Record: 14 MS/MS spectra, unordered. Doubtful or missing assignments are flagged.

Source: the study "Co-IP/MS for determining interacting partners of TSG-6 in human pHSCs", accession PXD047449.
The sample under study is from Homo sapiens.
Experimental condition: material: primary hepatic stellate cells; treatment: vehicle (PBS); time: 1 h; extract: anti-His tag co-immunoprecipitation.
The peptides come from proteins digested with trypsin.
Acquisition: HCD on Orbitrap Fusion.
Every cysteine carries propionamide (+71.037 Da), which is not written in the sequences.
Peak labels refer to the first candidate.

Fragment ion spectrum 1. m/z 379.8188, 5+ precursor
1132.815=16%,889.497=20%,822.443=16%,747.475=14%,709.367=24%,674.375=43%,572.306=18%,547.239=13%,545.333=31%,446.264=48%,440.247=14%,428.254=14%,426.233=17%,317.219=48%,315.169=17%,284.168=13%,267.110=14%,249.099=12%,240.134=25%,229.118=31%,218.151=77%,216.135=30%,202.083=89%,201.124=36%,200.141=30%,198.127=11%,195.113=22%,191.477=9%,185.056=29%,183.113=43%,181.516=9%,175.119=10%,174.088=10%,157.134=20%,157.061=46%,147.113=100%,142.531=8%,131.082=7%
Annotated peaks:
147.113  y1
218.151  y2
317.219  y3
446.264  y4
545.333  y5
674.375  y6
889.497  y8
201.124  b2
315.169  b3
428.254  b4
822.443  b7
200.141  y2-H2O
183.113  b2-H2O
174.088  internal SN-CO
198.127  internal SK-H2O
202.083  internal SN
216.135  internal SK
229.118  internal EV
249.099  internal EH-H2O
267.110  internal EH
Best candidate: ISNLKEHLASKEVEVAK, 99%
Chemical formula: C83H143N23O27
Matched intensity: 70%
Protein match: Ankycorbin (RAI14, Q9P0K7)
Taxon: Homo sapiens
Measured neutral mass: 1894.058 Da
Residues whose order the peaks leave open: I1-S2, K5-H7, L8-A9, S10-K11

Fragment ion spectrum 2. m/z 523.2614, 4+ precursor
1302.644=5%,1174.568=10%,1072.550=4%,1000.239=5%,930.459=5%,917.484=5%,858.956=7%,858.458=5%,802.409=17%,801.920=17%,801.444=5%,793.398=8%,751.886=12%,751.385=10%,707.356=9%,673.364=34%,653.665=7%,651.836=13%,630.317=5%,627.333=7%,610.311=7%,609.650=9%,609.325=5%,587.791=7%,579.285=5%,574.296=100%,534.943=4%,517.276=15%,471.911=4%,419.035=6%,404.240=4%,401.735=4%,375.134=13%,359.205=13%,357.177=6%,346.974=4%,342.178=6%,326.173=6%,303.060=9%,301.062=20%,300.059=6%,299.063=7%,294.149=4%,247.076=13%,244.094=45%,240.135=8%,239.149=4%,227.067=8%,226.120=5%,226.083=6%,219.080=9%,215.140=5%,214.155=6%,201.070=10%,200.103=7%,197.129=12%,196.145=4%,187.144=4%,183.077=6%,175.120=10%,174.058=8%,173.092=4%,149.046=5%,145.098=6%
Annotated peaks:
175.120  y1
359.205  y3
517.276  y5
574.296  y6
673.364  y7
1174.568  y11
587.791  y11^2
651.836  y12^2
751.385  y14^2
534.943  y15^3
858.458  y16^2
653.665  y18^3
247.076  b2
375.134  b3
342.178  y3-NH3
707.356  y13-NH3^2
793.398  y15-NH3^2
219.080  a2
145.098  internal TA-CO
173.092  internal TA
187.144  internal IT-CO
197.129  internal IT-H2O
200.103  internal AQ
215.140  internal IT
244.094  internal DQ
357.177  internal DQI
751.886  y14^2 isotope
858.956  y16^2 isotope
Best candidate: MDQITAQKEEDKVGGTPSR, 99%
Chemical formula: C85H144N26O33S
Matched intensity: 62%
Protein match: Synaptopodin-2 (SYNPO2, Q9UMS6)
Taxon: Homo sapiens
Measured neutral mass: 2089.016 Da
Residues whose order the peaks leave open: A6-Q7, E9-K12, G15-T16, P17-S18

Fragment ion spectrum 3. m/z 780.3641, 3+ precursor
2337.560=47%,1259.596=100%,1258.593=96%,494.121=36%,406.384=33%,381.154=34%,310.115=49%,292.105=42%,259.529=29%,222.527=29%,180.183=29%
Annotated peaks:
1258.593  y13
310.115  b3
381.154  b4
292.105  b3-H2O
1259.596  y13 isotope
Best candidate: GDHASLENEKPGTGDVCSAPAGR, 60%
Measured neutral mass: 2338.070 Da

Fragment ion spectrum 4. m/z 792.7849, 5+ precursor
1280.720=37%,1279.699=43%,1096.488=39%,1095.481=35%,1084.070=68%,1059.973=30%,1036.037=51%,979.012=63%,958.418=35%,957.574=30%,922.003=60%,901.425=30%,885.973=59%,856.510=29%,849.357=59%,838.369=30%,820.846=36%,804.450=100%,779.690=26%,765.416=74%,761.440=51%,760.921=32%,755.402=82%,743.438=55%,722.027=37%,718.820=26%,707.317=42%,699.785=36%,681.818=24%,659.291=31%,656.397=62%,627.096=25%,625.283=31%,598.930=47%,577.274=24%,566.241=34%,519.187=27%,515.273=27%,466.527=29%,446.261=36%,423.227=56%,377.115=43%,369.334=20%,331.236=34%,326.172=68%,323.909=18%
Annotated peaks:
331.236  y3
446.261  y4
656.397  y6
743.438  y7
856.510  y8
957.574  y9
1279.699  y12
760.921  y14^2
804.450  y15^2
885.973  y16^2
979.012  y18^2
1084.070  y20^2
755.402  y21^3
377.115  b3
519.187  b5
466.527  b13^3
566.241  b16^3
1059.973  b20^2
1095.481  b21^2
326.172  internal PLD
423.227  internal PPLD
659.291  internal PHATHD
Best candidate: CSDAAGYPHATHDLEGPPLDAYSIQGQHTISPLDLAK, 90%
Chemical formula: C173H263N47O58S
Matched intensity: 54%
Protein match: Poly(rC)-binding protein 1 (PCBP1, Q15365)
Taxon: Homo sapiens
Measured neutral mass: 3958.888 Da
Residues whose order the peaks leave open: C1-D3, G6-D13, L14-G16, P18-L19, I24-Q25, G26-H28, P32-L33, L35-K37

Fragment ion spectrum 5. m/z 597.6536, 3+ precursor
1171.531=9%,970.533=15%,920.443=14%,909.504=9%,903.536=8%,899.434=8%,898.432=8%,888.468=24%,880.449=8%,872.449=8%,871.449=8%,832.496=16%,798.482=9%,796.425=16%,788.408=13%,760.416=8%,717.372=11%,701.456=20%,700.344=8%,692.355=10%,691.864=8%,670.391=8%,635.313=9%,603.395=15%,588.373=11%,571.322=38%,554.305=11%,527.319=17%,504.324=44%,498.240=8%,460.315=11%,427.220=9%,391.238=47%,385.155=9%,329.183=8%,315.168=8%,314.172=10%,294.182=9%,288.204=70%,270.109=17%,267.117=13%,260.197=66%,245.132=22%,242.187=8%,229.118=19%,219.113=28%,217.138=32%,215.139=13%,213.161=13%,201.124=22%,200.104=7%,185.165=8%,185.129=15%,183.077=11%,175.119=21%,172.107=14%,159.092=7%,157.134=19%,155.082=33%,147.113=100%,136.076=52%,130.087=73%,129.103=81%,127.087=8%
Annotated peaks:
147.113  y1
260.197  y2
460.315  y4
588.373  y5
701.456  y6
183.077  b2
700.344  b6
129.103  y1-H2O
130.087  y1-NH3
242.187  y2-H2O
796.425  y14-NH3^2
155.082  a2
329.183  internal LQS
136.076  imm(Y)
Best candidate: (pyro)-QARPTYATAM(ox)LQSLLK, 90%
Chemical formula: C79H131N21O24S
Matched intensity: 39%
Protein match: Unconventional myosin-VI (MYO6, Q9UM54)
Taxon: Homo sapiens
Measured neutral mass: 1789.939 Da
Residues whose order the peaks leave open: Q1-A2, R3-Y6, A7-M10, S13-L14

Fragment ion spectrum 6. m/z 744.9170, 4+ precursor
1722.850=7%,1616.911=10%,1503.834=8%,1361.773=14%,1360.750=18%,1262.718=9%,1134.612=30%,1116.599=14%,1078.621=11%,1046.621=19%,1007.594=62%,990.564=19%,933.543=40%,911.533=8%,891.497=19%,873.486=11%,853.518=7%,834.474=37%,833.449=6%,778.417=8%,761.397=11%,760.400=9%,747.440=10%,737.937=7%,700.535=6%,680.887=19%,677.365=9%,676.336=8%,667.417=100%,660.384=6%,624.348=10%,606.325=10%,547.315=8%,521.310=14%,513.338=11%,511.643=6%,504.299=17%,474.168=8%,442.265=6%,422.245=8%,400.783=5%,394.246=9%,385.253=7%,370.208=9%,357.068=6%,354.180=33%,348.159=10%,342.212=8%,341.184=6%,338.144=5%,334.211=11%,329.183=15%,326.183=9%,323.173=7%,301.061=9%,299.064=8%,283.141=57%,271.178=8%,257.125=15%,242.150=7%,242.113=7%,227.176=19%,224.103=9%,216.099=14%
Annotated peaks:
513.338  y5
667.417  y7
334.211  y7^2
853.518  y9
1007.594  y11
504.299  y11^2
1078.621  y12
1360.750  y15
680.887  y15^2
606.325  b7
677.365  b8
778.417  b9
891.497  b10
990.564  b11
1134.612  b13
1503.834  b18
1616.911  b19
1262.718  y29-NH3^2
760.400  b9-H2O
873.486  b10-H2O
1116.599  b13-H2O
224.103  internal PSG-H2O
242.113  internal PSG
242.150  internal GIA
257.125  internal GQA
283.141  internal PGQ
329.183  internal SGIA
341.184  internal PGSV
354.180  internal PGQA
422.245  internal PGPGL
521.310  internal PGPGLV
Best candidate: GPPPSGIATLVSGIAGGAIPGQAPGSVPGPGLVK, 90%
Chemical formula: C134H222N36O40
Matched intensity: 63%
Protein match: Isoform 3 of Dynactin subunit 1 (DCTN1, Q14203-3)
Taxon: Homo sapiens
Measured neutral mass: 2975.639 Da
Residues whose order the peaks leave open: G1-I7, S12-G13, I14-A18, P20-Q22, P24-G25, S26-V27, P28-G29, P30-K34

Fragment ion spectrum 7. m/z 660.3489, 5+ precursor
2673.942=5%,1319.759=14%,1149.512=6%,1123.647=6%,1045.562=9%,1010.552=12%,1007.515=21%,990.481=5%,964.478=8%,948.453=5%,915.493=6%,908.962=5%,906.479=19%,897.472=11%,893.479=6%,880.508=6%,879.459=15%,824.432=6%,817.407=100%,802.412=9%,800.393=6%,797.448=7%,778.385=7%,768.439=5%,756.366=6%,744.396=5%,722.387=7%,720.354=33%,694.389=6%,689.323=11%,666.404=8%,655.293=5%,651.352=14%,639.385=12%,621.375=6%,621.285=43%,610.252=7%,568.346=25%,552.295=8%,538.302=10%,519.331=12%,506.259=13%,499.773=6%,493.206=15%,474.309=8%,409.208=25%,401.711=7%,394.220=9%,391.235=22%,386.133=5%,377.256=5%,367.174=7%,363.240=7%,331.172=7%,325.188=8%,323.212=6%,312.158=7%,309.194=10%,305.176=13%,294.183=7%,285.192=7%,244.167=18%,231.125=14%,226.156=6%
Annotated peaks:
506.259  y5
621.285  y6
720.354  y7
817.407  y8
409.208  y8^2
964.478  y9
394.220  b4
552.295  b6
651.352  b7
778.385  b15^2
294.183  internal PPV
312.158  internal PVD
367.174  internal HASA
391.235  internal PPPV
538.302  internal PPPVF
Best candidate: GKHASAVASKEDSWTLFKPPPVFPVDNSSAK, 90%
Chemical formula: C150H229N39O45
Matched intensity: 42%
Protein match: FMR1-interacting protein NUFIP2 (NUFIP2, Q7Z417)
Taxon: Homo sapiens
Measured neutral mass: 3296.708 Da
Residues whose order the peaks leave open: G1-A4, S5-A6, A8-T15, L16-V22, N27-K31

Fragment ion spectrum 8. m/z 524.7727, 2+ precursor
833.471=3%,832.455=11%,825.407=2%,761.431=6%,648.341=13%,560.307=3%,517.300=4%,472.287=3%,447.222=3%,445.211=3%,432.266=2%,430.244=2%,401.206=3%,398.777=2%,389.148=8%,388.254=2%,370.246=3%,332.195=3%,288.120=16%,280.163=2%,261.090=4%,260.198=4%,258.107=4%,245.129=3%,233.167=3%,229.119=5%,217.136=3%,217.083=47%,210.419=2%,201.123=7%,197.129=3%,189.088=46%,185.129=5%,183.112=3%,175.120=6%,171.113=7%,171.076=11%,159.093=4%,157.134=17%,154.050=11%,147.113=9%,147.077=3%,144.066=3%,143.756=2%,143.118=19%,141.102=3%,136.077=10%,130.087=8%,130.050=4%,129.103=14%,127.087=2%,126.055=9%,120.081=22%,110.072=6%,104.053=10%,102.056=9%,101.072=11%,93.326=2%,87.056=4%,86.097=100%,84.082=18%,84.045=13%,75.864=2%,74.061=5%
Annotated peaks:
147.113  y1
260.198  y2
388.254  y3
517.300  y4
648.341  y5
761.431  y6
832.455  y7
217.083  b2
288.120  b3
401.206  b4
129.103  y1-H2O
130.087  y1-NH3
370.246  y3-H2O
189.088  a2
157.134  internal AI-CO
185.129  internal AI
258.107  internal EQ
261.090  internal ME
389.148  internal MEQ
445.211  internal EAIM
84.045  imm(E-H2O)
84.082  imm(K-NH3)
86.097  imm(L/I)
101.072  imm(Q)
102.056  imm(E)
104.053  imm(M)
Best candidate: SEAIMEQLK, 99%
Chemical formula: C44H77N11O16S
Matched intensity: 67%
Protein match: Inhibitor of nuclear factor kappa-B kinase-interacting protein (IKBIP, Q70UQ0)
Taxon: Homo sapiens
Measured neutral mass: 1047.531 Da
Residues whose order the peaks leave open: S1-E2

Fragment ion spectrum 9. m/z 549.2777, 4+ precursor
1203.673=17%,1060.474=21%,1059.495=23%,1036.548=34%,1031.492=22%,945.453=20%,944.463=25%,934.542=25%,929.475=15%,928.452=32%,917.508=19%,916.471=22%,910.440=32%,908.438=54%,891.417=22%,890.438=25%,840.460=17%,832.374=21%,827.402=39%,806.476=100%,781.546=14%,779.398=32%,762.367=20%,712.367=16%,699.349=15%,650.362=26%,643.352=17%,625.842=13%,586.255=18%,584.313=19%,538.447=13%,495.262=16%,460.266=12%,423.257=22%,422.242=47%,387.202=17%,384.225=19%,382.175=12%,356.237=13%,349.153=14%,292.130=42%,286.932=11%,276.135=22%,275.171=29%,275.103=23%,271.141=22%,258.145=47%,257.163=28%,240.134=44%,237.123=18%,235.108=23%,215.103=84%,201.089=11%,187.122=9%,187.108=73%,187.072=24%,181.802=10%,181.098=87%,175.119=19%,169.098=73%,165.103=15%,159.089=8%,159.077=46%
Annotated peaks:
275.171  y2
422.242  y3
650.362  y5
779.398  y6
908.438  y7
1036.548  y8
215.103  b2
257.163  y2-H2O
762.367  y6-NH3
890.438  y7-H2O
891.417  y7-NH3
699.349  b12-H2O^2
187.108  a2
258.145  a3
Best candidate: VDAENRLQTMKEELDFQK, 90%
Chemical formula: C93H152N26O33S
Matched intensity: 31%
Protein match: Prelamin-A/C (LMNA, P02545)
Taxon: Homo sapiens
Measured neutral mass: 2193.082 Da
Residues whose order the peaks leave open: V1-D2, A3-M10, L14-D15, Q17-K18

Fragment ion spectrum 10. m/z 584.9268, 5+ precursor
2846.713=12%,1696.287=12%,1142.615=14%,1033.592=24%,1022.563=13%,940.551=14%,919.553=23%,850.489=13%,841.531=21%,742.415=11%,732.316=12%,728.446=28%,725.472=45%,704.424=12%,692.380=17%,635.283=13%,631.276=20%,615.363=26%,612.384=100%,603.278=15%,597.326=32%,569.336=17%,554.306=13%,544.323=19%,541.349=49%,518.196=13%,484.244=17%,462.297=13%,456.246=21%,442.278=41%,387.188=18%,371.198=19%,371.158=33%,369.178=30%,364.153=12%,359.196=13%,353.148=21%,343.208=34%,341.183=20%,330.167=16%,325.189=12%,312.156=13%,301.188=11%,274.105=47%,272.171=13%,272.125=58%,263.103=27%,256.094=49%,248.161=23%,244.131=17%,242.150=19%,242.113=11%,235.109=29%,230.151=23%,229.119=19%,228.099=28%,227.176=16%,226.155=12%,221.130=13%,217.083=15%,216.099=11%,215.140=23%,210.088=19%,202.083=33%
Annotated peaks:
272.171  y2
343.208  y3
442.278  y4
541.349  y5
612.384  y6
725.472  y7
919.553  y9
1033.592  y10
274.105  b3
387.188  b4
256.094  b3-H2O
369.178  b4-H2O
631.276  b6-H2O
732.316  b7-H2O
359.196  a4
242.113  internal PGS
301.188  internal TKA
312.156  internal TID-H2O
330.167  internal TID
364.153  internal DFT
371.158  internal PGSE
484.244  internal PGSEL
597.326  internal PGSELL
Best candidate: DGTIDFTPGSELLITKAKNGHLAVVAPR, 90%
Chemical formula: C130H214N36O40
Matched intensity: 46%
Protein match: Unconventional myosin-Ic (MYO1C, O00159)
Taxon: Homo sapiens
Measured neutral mass: 2919.598 Da
Residues whose order the peaks leave open: D1-T3, D5-K18, G20-H21, P27-R28

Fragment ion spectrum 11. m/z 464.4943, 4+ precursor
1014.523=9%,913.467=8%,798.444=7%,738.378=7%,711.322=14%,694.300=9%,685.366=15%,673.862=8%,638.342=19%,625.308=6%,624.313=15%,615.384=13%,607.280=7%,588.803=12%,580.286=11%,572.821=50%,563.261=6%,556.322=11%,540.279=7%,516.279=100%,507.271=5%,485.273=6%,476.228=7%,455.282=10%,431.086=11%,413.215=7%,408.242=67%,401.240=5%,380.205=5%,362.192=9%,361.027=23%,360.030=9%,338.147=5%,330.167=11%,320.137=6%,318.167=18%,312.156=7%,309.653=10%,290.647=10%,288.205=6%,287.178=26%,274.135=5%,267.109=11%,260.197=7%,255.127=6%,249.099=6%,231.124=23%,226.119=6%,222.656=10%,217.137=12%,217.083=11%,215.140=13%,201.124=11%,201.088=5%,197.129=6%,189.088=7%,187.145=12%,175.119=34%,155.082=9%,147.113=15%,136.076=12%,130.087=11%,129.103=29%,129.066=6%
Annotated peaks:
175.119  y1
288.205  y2
222.656  y3^2
287.178  y4^2
408.242  y6^2
516.279  y8^2
572.821  y9^2
638.342  y10^2
673.862  y11^2
738.378  y12^2
380.205  b3
255.127  b4^2
580.286  b5
290.647  b5^2
711.322  b6
556.322  y4-NH3
685.366  y5-NH3
798.444  y6-NH3
1014.523  y8-NH3
507.271  y8-H2O^2
226.119  b2-NH3
362.192  b3-H2O
563.261  b5-NH3
694.300  b6-NH3
187.145  internal IT-CO
189.088  internal TD-CO
197.129  internal IT-H2O
201.088  internal EA
215.140  internal IT
217.083  internal TD
249.099  internal HE-H2O
267.109  internal HE
312.156  internal ITD-H2O
320.137  internal HEA-H2O
330.167  internal ITD
338.147  internal HEA
Best candidate: NKHEAMITDLEERLR, 99%
Chemical formula: C77H131N25O26S
Matched intensity: 64%
Protein match: Myosin-9 (MYH9, P35579)
Taxon: Homo sapiens
Measured neutral mass: 1853.948 Da
Residues whose order the peaks leave open: N1-H3, T8-D9, L10-E11

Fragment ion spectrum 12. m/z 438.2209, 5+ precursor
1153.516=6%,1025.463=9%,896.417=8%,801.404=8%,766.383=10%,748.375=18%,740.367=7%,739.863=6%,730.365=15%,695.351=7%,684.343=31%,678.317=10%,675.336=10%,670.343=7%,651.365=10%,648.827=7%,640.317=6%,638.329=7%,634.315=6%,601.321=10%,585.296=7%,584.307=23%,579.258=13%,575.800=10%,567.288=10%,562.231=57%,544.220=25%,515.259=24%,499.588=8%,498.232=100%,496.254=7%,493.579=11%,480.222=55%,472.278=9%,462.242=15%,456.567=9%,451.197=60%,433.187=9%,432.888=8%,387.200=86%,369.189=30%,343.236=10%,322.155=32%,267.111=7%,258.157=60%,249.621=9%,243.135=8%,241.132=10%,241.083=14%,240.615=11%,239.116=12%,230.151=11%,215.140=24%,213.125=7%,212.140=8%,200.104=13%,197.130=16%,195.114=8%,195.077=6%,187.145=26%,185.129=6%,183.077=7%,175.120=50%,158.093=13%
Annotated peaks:
175.120  y1
322.155  y2
451.197  y3
579.258  y4
230.151  b2
343.236  b3
472.278  b4
601.321  b5
730.365  b6
801.404  b7
584.307  b10^2
648.827  b11^2
432.888  b11^3
684.343  b12^2
456.567  b12^3
748.375  b13^2
158.093  y1-NH3
258.157  y2-CH4SO
387.200  y3-CH4SO
433.187  y3-H2O
515.259  y4-CH4SO
562.231  y4-NH3
212.140  b2-H2O
213.125  b2-NH3
640.317  b11-NH3^2
675.336  b12-H2O^2
739.863  b13-NH3^2
496.254  internal KTHE
740.367  b13-NH3^2 isotope
Best candidate: KTLEEEAKTHEAQIQEM(ox)R, 99%
Chemical formula: C90H151N27O34S
Matched intensity: 54%
Protein match: Myosin-9 (MYH9, P35579)
Taxon: Homo sapiens
Measured neutral mass: 2186.068 Da
Residues whose order the peaks leave open: K1-T2, K8-H10

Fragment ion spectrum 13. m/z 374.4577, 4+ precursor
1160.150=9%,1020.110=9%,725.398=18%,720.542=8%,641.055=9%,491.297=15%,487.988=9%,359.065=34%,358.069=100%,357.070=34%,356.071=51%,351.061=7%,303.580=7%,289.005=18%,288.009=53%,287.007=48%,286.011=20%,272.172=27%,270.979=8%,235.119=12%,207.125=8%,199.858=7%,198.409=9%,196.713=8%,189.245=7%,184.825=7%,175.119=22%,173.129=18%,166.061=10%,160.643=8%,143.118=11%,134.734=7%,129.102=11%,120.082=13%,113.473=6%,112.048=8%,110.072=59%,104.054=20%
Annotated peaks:
175.119  y1
129.102  b2^2
104.054  imm(M)
110.072  imm(H)
Best candidate: KKHM(ox)ISMHPITR, 30%; alternatively KKHMISM(ox)HPITR, 30%
Same sequence; the site is what is uncertain.
Measured neutral mass: 1493.802 Da

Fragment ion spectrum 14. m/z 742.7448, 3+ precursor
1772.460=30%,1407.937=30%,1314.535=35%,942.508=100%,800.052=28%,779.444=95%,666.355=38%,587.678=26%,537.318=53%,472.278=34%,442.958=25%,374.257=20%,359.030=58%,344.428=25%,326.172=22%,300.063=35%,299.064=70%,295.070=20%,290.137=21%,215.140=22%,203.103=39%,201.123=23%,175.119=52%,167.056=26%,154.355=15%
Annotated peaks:
175.119  y1
374.257  y3
537.318  y4
666.355  y5
779.444  y6
942.508  y7
472.278  b4
203.103  a2
215.140  internal TI
Best candidate: TEKLLETIDQLYLEYAKR, 90%
Chemical formula: C101H164N24O32
Matched intensity: 48%
Protein match: Alpha-actinin-1 (ACTN1, P12814)
Taxon: Homo sapiens
Measured neutral mass: 2225.213 Da
Residues whose order the peaks leave open: T1-L4, L5-L11, A16-K17